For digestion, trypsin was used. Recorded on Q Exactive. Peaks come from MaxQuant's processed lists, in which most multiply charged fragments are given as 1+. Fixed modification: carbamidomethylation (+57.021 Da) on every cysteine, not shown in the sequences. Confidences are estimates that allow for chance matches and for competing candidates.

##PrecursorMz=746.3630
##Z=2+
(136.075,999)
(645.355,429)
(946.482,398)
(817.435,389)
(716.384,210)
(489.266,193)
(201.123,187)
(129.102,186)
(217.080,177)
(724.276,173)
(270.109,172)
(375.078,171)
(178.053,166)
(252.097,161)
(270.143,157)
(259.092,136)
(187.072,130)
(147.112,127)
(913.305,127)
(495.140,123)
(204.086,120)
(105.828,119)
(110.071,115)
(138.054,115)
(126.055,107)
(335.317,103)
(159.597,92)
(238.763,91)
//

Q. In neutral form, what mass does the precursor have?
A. The neutral mass is 1490.711 Da, from (m/z − 1.00728) × 2.

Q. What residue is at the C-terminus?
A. The residue is lysine (K).

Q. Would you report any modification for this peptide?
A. No, there is none to report.

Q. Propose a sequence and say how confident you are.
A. LSSEEETAGVENVK
Reliability: 0.99

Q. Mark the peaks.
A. y1-H2O (129.102) | y1 (147.112) | b2 (201.123) | b3-H2O (270.143) | y4 (489.266) | y6 (645.355) | y8 (817.435) | y9 (946.482)

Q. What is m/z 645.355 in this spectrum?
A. m/z 645.355 is assigned as y6, that is, the last 6 residues (GVENVK), charge 1+.

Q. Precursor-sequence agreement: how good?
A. Theory gives m/z 746.3623; the error is then +0.9 ppm.

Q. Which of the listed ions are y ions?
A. y1, y4, y6, y8 and y9.